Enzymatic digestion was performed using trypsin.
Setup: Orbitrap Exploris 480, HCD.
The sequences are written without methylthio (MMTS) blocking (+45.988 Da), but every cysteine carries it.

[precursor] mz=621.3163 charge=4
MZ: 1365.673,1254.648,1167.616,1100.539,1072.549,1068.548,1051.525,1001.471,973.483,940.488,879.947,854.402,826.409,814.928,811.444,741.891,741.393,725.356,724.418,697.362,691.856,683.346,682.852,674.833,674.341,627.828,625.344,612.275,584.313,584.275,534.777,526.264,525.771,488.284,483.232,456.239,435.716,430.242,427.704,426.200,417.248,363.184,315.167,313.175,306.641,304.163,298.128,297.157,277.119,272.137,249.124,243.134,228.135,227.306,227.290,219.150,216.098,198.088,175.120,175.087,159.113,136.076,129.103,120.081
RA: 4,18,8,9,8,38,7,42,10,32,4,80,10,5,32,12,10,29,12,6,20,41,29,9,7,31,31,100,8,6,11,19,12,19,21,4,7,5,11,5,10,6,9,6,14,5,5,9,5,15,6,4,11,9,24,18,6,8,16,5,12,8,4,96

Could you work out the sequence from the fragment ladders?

With a charge of 4+, the precursor at m/z 621.3163 amounts to 2481.236 Da as a neutral molecule.

The y-ion series, read from the C-terminus, with a start of 19.018 (water plus a proton):
y1 175.120: +156.102 = R
y2 304.163: +129.043 = E
y3 417.248: +113.085 = L/I
y4 488.284: +71.036 = A
y5 625.344: +137.060 = H
y6 724.418: +99.074 = V
y7 811.444: +87.026 = S
y8 940.488: +129.044 = E
y9 1068.548: +128.060 = Q
y10 1167.616: +99.068 = V
y11 1254.648: +87.032 = S
Interval from the last y ion to the full peptide (MH+): 1227.60 = a stretch that the mass alone does not identify

We read the b series from the N-terminus, starting from a proton (1.007):
b2 272.137: +271.130 = possibly D + R
b4 483.232: +211.095 = possibly N + P
b5 612.275: +129.043 = E
b6 725.356: +113.081 = L/I
b7 854.402: +129.046 = E
b8 1001.471: +147.069 = F
b9 1100.539: +99.068 = V

Given the precursor mass, the b ion at 1100.539 and the y ion at 1254.648 break bonds that are 128.06 apart: Q

Partial sequence: (271.130 Da)(211.095 Da)ELEFVQSVQESVHALER. L stands for leucine or isoleucine, which have the same mass.

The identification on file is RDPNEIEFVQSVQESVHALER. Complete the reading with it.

271.130 Da is RD, whose residues add up to 271.128.
211.095 Da is PN, whose residues add up to 211.096.
The whole peptide comes to 2481.225 Da, against 2481.236 measured.

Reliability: firm, 99%
Labelled peaks:
immonium F: 120.08
y1: 175.12
int. QS-H2O: 198.09
int. QS: 216.10
int. VQ: 228.14
int. EI: 243.13
int. EF-CO: 249.12
b2: 272.14
int. EF: 277.12
int. VQS-H2O: 297.16
b5-NH3++: 298.13
y2: 304.16
b5++: 306.64
y5++: 313.18
int. VQS: 315.17
b6++: 363.18
y3: 417.25
b7++: 427.70
b4: 483.23
y4: 488.28
y9-H2O++: 525.77
y9-NH3++: 526.26
y9++: 534.78
y10++: 584.31
b5: 612.28
y5: 625.34
y11++: 627.83
y12-H2O++: 682.85
y12-NH3++: 683.35
y12++: 691.86
a6: 697.36
y6: 724.42
b6: 725.36
y13++: 741.39
y13++ 13C: 741.89
y7: 811.44
y14++: 814.93
a7: 826.41
b7: 854.40
y8: 940.49
a8: 973.48
b8: 1001.47
y9-NH3: 1051.53
y9: 1068.55
a9: 1072.55
b9: 1100.54
y10: 1167.62
y11: 1254.65
y12-NH3: 1365.67